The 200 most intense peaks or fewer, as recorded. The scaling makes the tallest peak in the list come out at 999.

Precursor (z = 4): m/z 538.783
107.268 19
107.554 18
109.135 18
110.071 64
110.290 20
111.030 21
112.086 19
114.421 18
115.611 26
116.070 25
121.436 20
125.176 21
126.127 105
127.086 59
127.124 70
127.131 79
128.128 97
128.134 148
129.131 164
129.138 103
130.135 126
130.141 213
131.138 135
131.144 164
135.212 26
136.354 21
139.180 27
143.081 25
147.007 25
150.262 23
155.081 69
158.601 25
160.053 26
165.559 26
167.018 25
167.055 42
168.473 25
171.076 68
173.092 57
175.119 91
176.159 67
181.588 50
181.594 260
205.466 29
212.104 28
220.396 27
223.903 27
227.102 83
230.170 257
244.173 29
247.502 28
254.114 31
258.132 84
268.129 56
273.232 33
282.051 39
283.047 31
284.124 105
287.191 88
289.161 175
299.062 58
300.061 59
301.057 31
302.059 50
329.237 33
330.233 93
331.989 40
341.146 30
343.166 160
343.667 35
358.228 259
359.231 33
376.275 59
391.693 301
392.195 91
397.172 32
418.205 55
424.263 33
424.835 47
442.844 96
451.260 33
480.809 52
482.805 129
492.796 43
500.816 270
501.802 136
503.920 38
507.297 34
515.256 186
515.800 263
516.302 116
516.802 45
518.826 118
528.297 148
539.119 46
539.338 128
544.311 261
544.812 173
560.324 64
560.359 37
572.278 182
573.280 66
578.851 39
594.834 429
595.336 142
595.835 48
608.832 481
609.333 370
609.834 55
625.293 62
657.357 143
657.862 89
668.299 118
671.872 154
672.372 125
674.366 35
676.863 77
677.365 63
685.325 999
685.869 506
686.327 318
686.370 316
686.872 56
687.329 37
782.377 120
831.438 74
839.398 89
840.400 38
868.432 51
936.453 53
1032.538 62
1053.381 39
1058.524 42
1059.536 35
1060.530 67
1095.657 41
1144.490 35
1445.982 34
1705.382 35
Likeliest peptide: [+229.1629]-GAP[+15.9949]GEK[+229.1629]GEP[+15.9949]GPP[+15.9949]GPEGGR (75%); something unlisted (25%)
Precursor neutral mass: 2151.103 Da
Annotation:
ion	m/z
y7	685.325
b10++	685.869
y7 13C	686.327
b10++ 13C	686.370
y8++	391.693
b2	358.228
tag ion	230.170
reporter ion	130.141
y5	515.256
y6	572.278
y3	289.161
reporter ion	131.144
reporter ion	129.131
y7++	343.166
reporter ion	128.134
b4	528.297
b9++	657.357
reporter ion	131.138
reporter ion	130.135
y8	782.377
y7-NH3	668.299
internal GPE	284.124
reporter ion	126.127
reporter ion	129.138
reporter ion	128.128
a2	330.233
y1	175.119
y8++ 13C	392.195
y9	839.398
b9++ 13C	657.862
b1	287.191
y5++	258.132
internal PE	227.102
reporter ion	127.131
b10-H2O++	676.863
reporter ion	127.124
internal GP	155.081
internal P[+15.9949]G	171.076
y6 13C	573.280
b10-H2O++ 13C	677.365
internal GP-CO	127.086
internal P[+15.9949]GP	268.129
b10++ 13C2	686.872
y4	418.205
y9 13C	840.400
y7 13C2	687.329
y7++ 13C	343.667
b2 13C	359.231
internal EP[+15.9949]GP	397.172
internal GPEG	341.146
internal P[+15.9949]G-CO	143.081
Imm-R-NH3	112.086

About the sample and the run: Material from Sus scrofa domesticus was analysed. Sample details: material: lung tissue; tmt mix: control and hydrogen sulfide inhalation lung samples; fraction: fraction 4. The digest was prepared with trypsin. Acquisition: HCD on Orbitrap Fusion Lumos.